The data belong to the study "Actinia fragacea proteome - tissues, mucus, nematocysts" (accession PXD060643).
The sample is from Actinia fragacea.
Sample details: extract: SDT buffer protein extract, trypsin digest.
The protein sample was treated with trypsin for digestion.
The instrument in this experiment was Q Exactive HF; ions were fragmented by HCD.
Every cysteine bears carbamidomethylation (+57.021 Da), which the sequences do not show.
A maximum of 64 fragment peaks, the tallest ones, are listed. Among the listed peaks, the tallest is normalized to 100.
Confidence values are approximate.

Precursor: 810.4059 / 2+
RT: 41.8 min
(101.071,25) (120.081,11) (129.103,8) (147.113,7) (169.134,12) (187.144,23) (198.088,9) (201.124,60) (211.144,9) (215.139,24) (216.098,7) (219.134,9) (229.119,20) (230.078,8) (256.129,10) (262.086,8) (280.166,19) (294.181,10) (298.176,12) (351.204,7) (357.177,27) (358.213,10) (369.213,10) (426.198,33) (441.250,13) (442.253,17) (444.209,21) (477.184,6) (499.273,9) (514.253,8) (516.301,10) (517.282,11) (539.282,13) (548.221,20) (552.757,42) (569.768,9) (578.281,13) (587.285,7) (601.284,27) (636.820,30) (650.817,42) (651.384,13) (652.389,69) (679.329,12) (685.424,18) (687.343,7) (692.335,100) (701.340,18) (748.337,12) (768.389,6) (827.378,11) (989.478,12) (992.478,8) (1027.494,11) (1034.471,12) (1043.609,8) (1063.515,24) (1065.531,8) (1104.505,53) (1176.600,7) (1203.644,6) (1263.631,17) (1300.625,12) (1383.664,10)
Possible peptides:
- DIQSIASHHDPVTIS: 99%
Molecular formula: C69H110N20O25
Precursor mass error: +1.3 ppm
Intensity explained: 62%
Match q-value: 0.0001
Protein: Uncharacterized protein LOC116295464 (LOC116295464, A0A6P8HUT7)
Location: 283-297
Observed mass: 1618.797 Da
Termini: one end was not made by the enzyme
Order not fixed by the main ion series: D1-I2, S7-H8, I14-S15
Ions assigned:
| m/z | ion |
|---|---|
| 101.071 | imm. Q |
| 187.144 | int(TI-28) |
| 198.088 | int(QS-18) |
| 201.124 | a2 |
| 215.139 | int(TI) |
| 216.098 | int(QS) |
| 219.134 | y2 |
| 229.119 | b2 |
| 280.166 | int(PVT-18) |
| 298.176 | int(PVT) |
| 357.177 | b3 |
| 426.198 | b4-18 |
| 444.209 | b4 |
| 477.184 | int(SHHD) |
| 516.301 | y5 |
| 539.282 | b5-18 |
| 552.757 | b10^2+ |
| 601.284 | b11^2+ |
| 650.817 | b12^2+ |
| 687.343 | y13-18^2+ |
| 692.335 | b13-18^2+ |
| 701.340 | b13^2+ |
| 768.389 | y7 |
| 989.478 | b9 |
| 992.478 | y9 |
| 1063.515 | y10 |
| 1104.505 | b10 |
| 1176.600 | y11 |
| 1263.631 | y12 |
| 1300.625 | b12 |
| 1383.664 | b13-18 |